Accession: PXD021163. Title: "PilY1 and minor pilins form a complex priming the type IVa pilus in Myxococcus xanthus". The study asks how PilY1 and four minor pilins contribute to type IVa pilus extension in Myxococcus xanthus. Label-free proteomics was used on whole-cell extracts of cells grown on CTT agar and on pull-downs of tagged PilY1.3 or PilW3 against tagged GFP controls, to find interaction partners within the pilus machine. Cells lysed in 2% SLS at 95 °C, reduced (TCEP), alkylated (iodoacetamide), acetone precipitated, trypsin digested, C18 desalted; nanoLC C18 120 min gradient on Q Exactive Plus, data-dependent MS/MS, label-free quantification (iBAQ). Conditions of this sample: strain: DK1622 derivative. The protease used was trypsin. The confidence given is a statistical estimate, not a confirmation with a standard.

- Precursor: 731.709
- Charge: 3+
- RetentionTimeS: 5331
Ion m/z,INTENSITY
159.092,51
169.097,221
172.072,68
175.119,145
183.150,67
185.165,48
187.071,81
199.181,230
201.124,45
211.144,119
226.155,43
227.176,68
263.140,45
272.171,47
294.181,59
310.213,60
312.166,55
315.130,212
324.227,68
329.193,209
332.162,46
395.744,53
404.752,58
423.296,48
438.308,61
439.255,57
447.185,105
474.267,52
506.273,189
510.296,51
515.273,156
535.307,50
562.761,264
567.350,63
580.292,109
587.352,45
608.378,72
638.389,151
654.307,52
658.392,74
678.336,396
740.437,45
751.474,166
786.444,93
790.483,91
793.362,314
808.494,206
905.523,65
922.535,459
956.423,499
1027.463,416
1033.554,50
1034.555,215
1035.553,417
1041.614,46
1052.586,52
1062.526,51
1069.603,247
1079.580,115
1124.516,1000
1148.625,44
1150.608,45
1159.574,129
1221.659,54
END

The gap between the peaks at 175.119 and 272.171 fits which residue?
It works out to 97.052, which fits proline (P) (residue mass 97.053).

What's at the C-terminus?
Arginine, R.

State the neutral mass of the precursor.
First m/z − 1.00728, then × 3: 2192.105 Da.

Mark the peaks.
y1 +R: 175.119
y2 +P: 272.171
y3 +G: 329.193
y4 +W: 515.273
y5 +Y: 678.336
y6 +D: 793.362
y7 +Y: 956.423
y8 +A: 1027.463
y9 +P: 1124.516
y9²⁺: 562.761
b2 +KP: 226.155
b4 +LV: 438.308
b5 +E: 567.350
b6 +A: 638.389
b7 +L: 751.474
b8 +G: 808.494
b8²⁺: 404.752
b9 +N: 922.535
b10 +F: 1069.603
b10²⁺: 535.307
y3-NH3: 312.166
b4-NH3²⁺: 211.144
b8-H2O: 790.483
b8-H2O²⁺: 395.744
b10-NH3: 1052.586
a10: 1041.614
PA internal: 169.097
GN internal: 172.072
PLV internal: 310.213
PAY internal: 332.162
PLVE internal: 439.255
PAYD internal: 447.185
PLVEA internal: 510.296
imm(W): 159.092

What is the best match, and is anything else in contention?
KPLVEALGNFPAYDYWGPR [very strong, 99%]

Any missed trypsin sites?
None were missed.

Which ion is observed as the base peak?
Peak at m/z 1124.516, assigned y9: the last 9 residues (PAYDYWGPR), charge 1+.

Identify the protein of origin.
Type I phosphodiesterase/nucleotide pyrophosphatase family protein (MXAN_4303, Q1D4E5), residues 145 to 163.

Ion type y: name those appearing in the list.
y1, y2, y3, y4, y5, y6, y7, y8 and y9.